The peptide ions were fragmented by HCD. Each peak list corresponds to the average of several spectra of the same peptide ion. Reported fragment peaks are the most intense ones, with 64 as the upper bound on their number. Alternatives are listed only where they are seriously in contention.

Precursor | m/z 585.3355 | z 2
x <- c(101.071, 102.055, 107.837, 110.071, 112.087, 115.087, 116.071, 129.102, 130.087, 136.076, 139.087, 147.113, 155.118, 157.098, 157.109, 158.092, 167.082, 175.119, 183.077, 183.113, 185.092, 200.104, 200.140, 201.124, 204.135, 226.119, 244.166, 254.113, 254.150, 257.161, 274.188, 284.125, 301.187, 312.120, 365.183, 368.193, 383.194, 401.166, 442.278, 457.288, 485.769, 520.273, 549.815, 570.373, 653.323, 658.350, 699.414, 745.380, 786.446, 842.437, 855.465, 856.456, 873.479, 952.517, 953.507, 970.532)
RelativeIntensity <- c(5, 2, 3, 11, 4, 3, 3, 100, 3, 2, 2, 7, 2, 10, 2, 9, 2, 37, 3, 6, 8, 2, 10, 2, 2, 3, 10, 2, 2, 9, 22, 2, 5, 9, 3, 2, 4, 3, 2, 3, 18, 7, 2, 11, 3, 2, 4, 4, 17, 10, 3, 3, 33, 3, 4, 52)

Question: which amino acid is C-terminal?
Lysine [K].

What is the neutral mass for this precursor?
1168.656 Da, where the mass equals 2 times (m/z − 1.00728).

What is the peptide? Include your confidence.
1. AKPSSEIRPGK, firm

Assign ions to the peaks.
129.10: y1-H2O | 970.53: y9 | 873.48: y8 | 485.77: y9++ | 786.45: y7 | 570.37: y5 | 200.14: b2 | 147.11: y1 | 183.11: b2-NH3 | 301.19: y3 | 699.41: y6 | 112.09: imm. R-NH3 | 953.51: y9-NH3 | 401.17: internal PSSE | 130.09: y1-NH3 | 855.47: y8-H2O | 856.46: y8-NH3 | 952.52: y9-H2O | 457.29: y4 | 102.06: imm. E | 204.14: y2 | 549.82: y10++

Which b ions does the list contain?
b2.

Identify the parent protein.
Glutathione hydrolase proenzyme (ggt, P18956), residues 372 to 382.

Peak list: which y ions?
y1, y2, y3, y4, y5, y6, y7, y8, y9 and y10.

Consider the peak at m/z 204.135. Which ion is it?
mz=204.135; ion=y2; description=the last 2 residues (GK), charge 1+